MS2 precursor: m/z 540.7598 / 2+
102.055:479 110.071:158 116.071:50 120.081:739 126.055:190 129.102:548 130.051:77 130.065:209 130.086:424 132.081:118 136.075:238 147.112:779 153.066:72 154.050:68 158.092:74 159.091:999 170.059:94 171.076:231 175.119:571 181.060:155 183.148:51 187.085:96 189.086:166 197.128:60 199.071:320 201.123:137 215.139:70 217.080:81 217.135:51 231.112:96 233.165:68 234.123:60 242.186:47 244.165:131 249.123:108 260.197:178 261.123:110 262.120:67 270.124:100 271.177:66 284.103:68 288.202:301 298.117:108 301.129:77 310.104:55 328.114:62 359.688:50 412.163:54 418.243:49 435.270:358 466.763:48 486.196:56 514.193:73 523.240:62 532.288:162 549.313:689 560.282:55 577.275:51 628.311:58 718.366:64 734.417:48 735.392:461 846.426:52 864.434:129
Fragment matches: 175.119 -> y1 +R, 288.202 -> y2 +L, 435.270 -> y3 +F, 549.313 -> y4 +N, 735.392 -> y5 +W, 864.434 -> y6 +E, 217.080 -> b2 +ES, 158.092 -> y1-NH3, 271.177 -> y2-NH3, 418.243 -> y3-NH3, 532.288 -> y4-NH3, 718.366 -> y5-NH3, 359.688 -> y5-NH3++, 846.426 -> y6-H2O, 199.071 -> b2-H2O, 328.114 -> b3-H2O, 514.193 -> b4-H2O, 102.055 -> a1, 189.086 -> a2, 301.129 -> internal-WN, 120.081 -> imm(F), 159.091 -> imm(W)
Peptide candidates: {"ESEWNFLR": "almost certain, 99%"}
Theoretical neutral mass: 1079.5036 Da
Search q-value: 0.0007

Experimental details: Protease used: trypsin. Acquisition: HCD on Q Exactive.